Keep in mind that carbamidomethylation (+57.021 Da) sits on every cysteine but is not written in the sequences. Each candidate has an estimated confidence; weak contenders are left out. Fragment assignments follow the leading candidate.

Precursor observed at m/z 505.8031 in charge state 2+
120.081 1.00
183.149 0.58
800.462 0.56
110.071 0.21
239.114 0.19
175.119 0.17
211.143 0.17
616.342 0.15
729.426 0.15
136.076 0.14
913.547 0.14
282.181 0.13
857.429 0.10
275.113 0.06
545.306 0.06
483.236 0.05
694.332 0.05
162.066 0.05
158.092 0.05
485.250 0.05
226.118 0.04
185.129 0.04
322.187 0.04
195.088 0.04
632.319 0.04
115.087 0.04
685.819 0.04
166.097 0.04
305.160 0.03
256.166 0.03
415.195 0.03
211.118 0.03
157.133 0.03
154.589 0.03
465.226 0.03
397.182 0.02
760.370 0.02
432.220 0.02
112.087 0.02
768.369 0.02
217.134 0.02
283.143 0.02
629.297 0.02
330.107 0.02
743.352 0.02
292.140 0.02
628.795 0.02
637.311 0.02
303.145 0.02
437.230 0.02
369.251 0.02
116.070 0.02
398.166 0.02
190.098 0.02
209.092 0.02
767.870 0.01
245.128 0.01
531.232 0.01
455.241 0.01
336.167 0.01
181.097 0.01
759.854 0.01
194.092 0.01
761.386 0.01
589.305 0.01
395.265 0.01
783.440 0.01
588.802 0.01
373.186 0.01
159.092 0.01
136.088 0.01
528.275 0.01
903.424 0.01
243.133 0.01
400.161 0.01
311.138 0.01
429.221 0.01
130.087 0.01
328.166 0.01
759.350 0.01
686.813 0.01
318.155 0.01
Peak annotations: y1 at 175.119, y3 at 432.220, y4 at 545.306, y5 at 616.342, y6 at 729.426, y7 at 800.462, y8 at 913.547, b2 at 211.143, b3 at 282.181, b4 at 395.265, y1-NH3 at 158.092, y3-NH3 at 415.195, y4-NH3 at 528.275, y7-NH3 at 783.440, a2 at 183.149, internal-IA-CO at 157.133, internal-IA at 185.129, internal-ALA at 256.166, internal-IALA at 369.251, imm(R-NH3) at 112.087
Rank 1: PIALAIQER - 0.99
Chemical formula: C45H79N13O13; Calculated monoisotopic mass: 1009.5920 Da; Precursor mass error: -0.4 ppm; Intensity explained: 45%; Bond coverage: 7 of 8; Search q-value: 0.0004; Protein: Sulfite reductase, beta subunit (Hemoprotein with two 4Fe-4S domains) (cysI, Q1LJI7); Position in protein: 431-439; Residues the ladder does not order: Q7-E8

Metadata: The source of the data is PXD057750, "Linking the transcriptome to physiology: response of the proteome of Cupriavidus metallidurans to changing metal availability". Source organism: Cupriavidus metallidurans CH34. Protein digestion was performed with trypsin. Note that the data were acquired on Orbitrap Exploris 480 with HCD fragmentation.